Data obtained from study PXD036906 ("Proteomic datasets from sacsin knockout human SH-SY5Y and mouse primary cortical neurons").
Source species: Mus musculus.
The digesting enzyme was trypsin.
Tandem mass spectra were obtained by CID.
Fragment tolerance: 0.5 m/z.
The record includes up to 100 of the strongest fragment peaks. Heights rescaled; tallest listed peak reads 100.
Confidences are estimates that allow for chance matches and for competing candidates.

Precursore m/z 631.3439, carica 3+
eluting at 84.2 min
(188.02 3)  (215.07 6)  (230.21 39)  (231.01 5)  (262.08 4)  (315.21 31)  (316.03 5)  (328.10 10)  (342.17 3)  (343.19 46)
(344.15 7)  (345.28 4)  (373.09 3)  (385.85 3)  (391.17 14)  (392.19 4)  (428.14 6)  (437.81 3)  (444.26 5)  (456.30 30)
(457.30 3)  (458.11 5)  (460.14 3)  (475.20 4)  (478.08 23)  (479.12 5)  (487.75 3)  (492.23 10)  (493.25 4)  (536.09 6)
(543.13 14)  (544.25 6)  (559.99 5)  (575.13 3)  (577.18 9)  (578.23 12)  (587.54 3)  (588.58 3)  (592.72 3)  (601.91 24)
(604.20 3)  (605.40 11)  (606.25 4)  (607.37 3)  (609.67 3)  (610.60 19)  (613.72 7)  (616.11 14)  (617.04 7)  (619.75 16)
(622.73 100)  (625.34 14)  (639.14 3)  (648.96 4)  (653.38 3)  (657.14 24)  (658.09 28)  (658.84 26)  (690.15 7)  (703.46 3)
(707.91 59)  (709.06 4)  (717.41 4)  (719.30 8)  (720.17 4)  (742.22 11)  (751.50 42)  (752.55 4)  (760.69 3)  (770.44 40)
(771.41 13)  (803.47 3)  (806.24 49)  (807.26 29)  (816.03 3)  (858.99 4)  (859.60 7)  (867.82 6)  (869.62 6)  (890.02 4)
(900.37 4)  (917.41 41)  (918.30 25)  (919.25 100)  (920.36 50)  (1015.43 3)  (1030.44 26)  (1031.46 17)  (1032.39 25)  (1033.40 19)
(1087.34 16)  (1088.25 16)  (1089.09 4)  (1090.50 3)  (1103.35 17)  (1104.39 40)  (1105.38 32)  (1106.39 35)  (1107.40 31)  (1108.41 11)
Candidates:
1. [TMT6plex]-SDTLQISDLLVSESR, 90%
Precursor mass error: -0.1 ppm
Cleavages seen: 7 of 14
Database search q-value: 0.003
From protein: Microtubule-associated protein 2 (Map2, P20357)
Position in protein: 1258-1272
Organism: Mus musculus
Fragment annotation: b11^2+ 707.91, b12^2+ 751.50, b10^2+ 658.84, b9^2+ 601.91, y4 478.08, prec-H2O^3+ 625.34, y3 391.17, y5 577.18, y4 isotope 479.12, y10^2+ 559.99, y3 isotope 392.19, y2 262.08, y7 803.47